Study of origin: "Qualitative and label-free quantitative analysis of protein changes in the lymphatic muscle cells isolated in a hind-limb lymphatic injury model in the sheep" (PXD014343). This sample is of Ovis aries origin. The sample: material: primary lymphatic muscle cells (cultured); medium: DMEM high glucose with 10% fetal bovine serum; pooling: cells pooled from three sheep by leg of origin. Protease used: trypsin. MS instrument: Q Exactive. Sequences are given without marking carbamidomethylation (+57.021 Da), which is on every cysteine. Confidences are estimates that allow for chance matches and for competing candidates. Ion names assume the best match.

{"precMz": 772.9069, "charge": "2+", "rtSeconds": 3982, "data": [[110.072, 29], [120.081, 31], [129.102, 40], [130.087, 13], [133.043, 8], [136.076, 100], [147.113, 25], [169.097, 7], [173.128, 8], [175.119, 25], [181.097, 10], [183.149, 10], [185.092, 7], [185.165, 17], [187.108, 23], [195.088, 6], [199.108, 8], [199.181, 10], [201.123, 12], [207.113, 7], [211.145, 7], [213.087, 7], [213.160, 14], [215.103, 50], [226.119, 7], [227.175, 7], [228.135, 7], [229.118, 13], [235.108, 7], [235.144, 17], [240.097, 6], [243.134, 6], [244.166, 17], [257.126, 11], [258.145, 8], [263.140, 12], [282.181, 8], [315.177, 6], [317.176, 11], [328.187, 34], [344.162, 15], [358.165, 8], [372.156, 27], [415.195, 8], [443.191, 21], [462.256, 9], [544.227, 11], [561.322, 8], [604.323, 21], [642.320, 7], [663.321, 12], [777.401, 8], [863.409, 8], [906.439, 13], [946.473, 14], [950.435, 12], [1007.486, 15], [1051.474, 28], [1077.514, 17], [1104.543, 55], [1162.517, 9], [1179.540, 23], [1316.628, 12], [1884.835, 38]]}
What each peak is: y1+ at 147.113; y4+ at 462.256; y5+ at 561.322; y7+ at 777.401; y8+ at 906.439; y9+ at 1007.486; y10+ at 1104.543; b2+ at 215.103; b3+ at 328.187; y1-H2O+ at 129.102; y1-NH3+ at 130.087; a2+ at 187.108; internal PTETD at 544.227
Potential peptides:
- DVILPTETDVSLDK [99%]
Modifications: none; Molecular formula: C67H113N15O26; Monoisotopic mass: 1543.7981 Da; Precursor mass error: +0.7 ppm; Explained intensity: 29%; Backbone bonds with an ion: 9 of 13; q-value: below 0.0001; Precursor neutral mass: 1543.799 Da; Residues whose order the peaks leave open: D1-V2, T8-D9, S11-D13